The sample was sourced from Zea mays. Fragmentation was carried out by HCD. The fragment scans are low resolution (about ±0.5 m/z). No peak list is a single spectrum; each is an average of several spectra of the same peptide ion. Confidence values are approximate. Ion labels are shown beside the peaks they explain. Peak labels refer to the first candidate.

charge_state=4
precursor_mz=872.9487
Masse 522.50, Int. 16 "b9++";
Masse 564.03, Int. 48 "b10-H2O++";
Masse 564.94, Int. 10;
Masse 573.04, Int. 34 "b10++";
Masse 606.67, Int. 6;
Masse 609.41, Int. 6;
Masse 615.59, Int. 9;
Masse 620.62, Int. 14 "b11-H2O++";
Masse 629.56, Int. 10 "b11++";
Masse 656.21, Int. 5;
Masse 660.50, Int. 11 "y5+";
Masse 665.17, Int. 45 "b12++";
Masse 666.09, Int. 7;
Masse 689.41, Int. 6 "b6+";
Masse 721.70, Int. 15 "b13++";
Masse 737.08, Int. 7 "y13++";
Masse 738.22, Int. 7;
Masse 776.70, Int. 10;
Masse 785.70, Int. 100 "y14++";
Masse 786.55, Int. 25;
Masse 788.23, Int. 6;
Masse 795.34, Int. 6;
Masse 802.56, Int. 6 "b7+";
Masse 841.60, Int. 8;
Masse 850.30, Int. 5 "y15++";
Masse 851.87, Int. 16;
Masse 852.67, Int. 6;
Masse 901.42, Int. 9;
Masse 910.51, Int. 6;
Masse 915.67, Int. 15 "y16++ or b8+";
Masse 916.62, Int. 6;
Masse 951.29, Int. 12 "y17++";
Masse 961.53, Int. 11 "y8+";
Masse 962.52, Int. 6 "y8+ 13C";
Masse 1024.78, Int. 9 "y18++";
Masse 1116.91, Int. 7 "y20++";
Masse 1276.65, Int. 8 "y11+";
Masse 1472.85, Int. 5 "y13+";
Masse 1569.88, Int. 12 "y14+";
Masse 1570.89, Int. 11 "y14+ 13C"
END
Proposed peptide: DIVHSHILQTIALFAMEPPVSLDGEDIRDEK
Match confidence: 0.99
Modifications: none
Elemental formula: C154H246N40O50S
Monoisotopic mass: 3487.7657 Da
Bonds covered: 14 of 30
Order taken from the database: D1-H6, L8-Q9, A15-M16, P19-V20, S21-D23, G24-D26, I27-K31